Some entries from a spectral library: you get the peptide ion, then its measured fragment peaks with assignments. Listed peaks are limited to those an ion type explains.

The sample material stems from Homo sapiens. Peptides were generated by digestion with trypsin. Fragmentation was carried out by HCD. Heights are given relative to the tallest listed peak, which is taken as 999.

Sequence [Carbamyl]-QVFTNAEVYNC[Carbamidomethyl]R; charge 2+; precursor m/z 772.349
144.077 [144] <a1>; 172.071 [999] <b1>; 175.119 [199] <y1>; 216.097 [95] <int(TN)>; 271.139 [700] <b2>
418.207 [136] <b3>; 449.189 [177] <y3>; 612.252 [544] <y4>; 704.332 [146] <b6>; 711.324 [432] <y5>
840.363 [475] <y6>; 911.403 [440] <y7>; 1025.447 [566] <y8>; 1109.471 [135] <y9-NH3>; 1126.491 [788] <y9>
1256.546 [128] <y10-NH3>; 1273.562 [620] <y10>; 1372.636 [390] <y11>
Est. probability: 99%

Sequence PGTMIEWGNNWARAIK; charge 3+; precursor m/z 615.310
102.054 [358] <imm E>; 127.086 [313] <a2>; 129.102 [659] <y1-H2O>; 130.087 [670] <y1-NH3>; 147.113 [888] <y1>
155.082 [865] <b2>; 159.092 [999] <imm W>; 256.128 [717] <b3>; 260.196 [171] <y2>; 387.172 [361] <b4>
558.375 [433] <y5>; 744.458 [329] <y6>; 1029.557 [746] <y9>
Est. probability: 90%